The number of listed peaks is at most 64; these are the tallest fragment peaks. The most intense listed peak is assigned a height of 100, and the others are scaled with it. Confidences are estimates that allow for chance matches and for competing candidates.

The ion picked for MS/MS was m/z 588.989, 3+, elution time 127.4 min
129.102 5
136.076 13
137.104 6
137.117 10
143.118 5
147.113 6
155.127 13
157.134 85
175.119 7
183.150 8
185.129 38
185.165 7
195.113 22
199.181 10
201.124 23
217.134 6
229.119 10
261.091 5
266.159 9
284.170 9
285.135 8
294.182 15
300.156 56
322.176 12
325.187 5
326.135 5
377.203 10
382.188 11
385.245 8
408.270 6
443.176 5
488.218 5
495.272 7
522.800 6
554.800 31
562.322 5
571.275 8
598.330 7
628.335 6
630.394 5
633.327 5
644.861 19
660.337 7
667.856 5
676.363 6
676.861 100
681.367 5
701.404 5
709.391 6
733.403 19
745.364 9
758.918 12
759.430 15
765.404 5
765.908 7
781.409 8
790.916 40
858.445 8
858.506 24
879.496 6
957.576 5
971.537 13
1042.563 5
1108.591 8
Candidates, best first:
  ALDIPFHLLM(+15.99)GSAVEK(+8.01) (secure, 99%)
Modified residues: oxidation on M10 and a heavy SILAC label on K16 | Calculated mass: 1763.9371 Da | Backbone bonds with an ion: 11 of 15 | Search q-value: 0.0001 | Species: Drosophila melanogaster | Neutral mass: 1763.945 Da
Fragment assignments: y1-H2O 137.117, y1 155.127, a2 157.134, b2 185.129, LD-CO internal 201.124, LD internal 229.119, y2-H2O 266.159, y2 284.170, FH internal 285.135, b3 300.156, PFH internal 382.188, IPFH internal 495.272, y10-CH4SO²⁺ 522.800, y10²⁺ 554.800, y6 598.330, y11²⁺ 628.335, y12-CH4SO²⁺ 644.861, y12-H2O²⁺ 667.856, y12²⁺ 676.861, y7-CH4SO 681.367, y13-CH4SO²⁺ 701.404, y13²⁺ 733.403, y7 745.364, y14-CH4SO²⁺ 758.918, y14²⁺ 790.916, y8 858.445, y9 971.537, y10 1108.591

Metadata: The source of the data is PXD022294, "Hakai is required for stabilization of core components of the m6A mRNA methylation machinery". Species sampled: Drosophila melanogaster. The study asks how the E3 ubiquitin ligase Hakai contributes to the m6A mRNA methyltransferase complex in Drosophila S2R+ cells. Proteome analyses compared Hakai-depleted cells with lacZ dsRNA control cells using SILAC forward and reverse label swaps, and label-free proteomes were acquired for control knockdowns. Sample conditions: strain: S2R+; material: cells; silac mix: Hakai knockdown (heavy) vs lacZ control knockdown (light), forward. Digestion of the proteins employed trypsin. Acquisition: HCD on Q Exactive Plus.